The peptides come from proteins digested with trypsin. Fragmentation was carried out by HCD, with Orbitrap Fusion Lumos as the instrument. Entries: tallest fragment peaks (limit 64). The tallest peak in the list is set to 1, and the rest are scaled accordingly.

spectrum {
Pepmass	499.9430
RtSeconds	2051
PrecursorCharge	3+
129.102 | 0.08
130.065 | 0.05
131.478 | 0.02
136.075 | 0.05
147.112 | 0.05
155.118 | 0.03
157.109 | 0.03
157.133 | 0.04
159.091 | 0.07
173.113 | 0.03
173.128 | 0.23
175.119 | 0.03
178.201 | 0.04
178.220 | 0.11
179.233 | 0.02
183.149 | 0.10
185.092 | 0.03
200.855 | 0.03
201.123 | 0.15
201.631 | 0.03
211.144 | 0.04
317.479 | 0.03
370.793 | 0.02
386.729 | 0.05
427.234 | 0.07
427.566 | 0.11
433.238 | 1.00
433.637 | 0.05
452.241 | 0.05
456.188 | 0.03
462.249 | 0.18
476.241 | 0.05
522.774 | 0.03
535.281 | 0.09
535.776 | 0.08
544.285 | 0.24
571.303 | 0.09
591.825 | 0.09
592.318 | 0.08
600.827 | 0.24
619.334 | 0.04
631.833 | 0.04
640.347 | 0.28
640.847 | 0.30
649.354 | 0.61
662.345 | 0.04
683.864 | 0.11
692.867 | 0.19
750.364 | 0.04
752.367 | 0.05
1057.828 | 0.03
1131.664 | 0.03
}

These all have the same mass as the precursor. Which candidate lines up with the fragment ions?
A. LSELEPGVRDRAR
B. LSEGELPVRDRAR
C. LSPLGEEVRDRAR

C.

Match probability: 99%
Ions assigned: 175.119 -> y1 +R, 201.631 -> y3^2+ +RA, 386.729 -> y6^2+ +VRD, 544.285 -> y9^2+ +GEE, 600.827 -> y10^2+ +L, 649.354 -> y11^2+ +P, 433.238 -> y11^3+, 692.867 -> y12^2+ +S, 462.249 -> y12^3+, 201.123 -> b2 +LS, 662.345 -> b12^2+, 157.109 -> y1-H2O, 535.281 -> y9-H2O^2+, 535.776 -> y9-NH3^2+, 591.825 -> y10-H2O^2+, 592.318 -> y10-NH3^2+, 640.347 -> y11-H2O^2+, 640.847 -> y11-NH3^2+, 683.864 -> y12-H2O^2+, 173.128 -> a2, 183.149 -> int(PL-CO), 185.092 -> int(SP), 211.144 -> int(PL)